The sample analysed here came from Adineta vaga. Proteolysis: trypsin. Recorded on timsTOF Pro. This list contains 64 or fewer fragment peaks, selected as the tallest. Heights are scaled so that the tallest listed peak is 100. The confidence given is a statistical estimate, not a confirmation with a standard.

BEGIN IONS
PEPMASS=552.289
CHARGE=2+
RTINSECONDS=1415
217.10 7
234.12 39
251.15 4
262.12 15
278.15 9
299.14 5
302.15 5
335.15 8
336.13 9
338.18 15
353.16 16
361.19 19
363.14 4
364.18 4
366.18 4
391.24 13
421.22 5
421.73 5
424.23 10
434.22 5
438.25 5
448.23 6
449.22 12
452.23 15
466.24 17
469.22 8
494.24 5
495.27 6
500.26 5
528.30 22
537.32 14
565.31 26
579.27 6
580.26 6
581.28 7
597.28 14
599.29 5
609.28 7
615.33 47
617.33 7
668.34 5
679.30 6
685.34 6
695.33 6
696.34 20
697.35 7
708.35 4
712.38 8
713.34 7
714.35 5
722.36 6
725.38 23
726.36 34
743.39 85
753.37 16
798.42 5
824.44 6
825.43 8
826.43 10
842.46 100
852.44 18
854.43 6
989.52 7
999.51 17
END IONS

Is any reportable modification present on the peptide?
No, there is none to report.

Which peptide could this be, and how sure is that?
1. NFVQSHLMK | 99%

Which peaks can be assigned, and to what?
a2 (234.12) | HL internal (251.15) | b2 (262.12) | y2 (278.15) | QSH-18 internal (335.15) | SHL internal (338.18) | QSH internal (353.16) | b3 (361.19) | y3 (391.24) | y7(2+) (421.73) | VQSH internal (452.23) | QSHL internal (466.24) | SHLM internal (469.22) | y8(2+) (495.27) | y4 (528.30) | y5 (615.33) | a6 (685.34) | b6-18 (695.33) | b6 (713.34) | y6-18 (725.38) | y6-17 (726.36) | y6 (743.39) | a7 (798.42) | y7-18 (824.44) | y7-17 (825.43) | b7 (826.43) | y7 (842.46) | y8 (989.52)

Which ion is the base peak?
m/z 842.46 is y7: the last 7 residues (VQSHLMK), charge 1+.

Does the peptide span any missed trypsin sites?
No missed cleavages.

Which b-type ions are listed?
b2, b3, b6 and b7.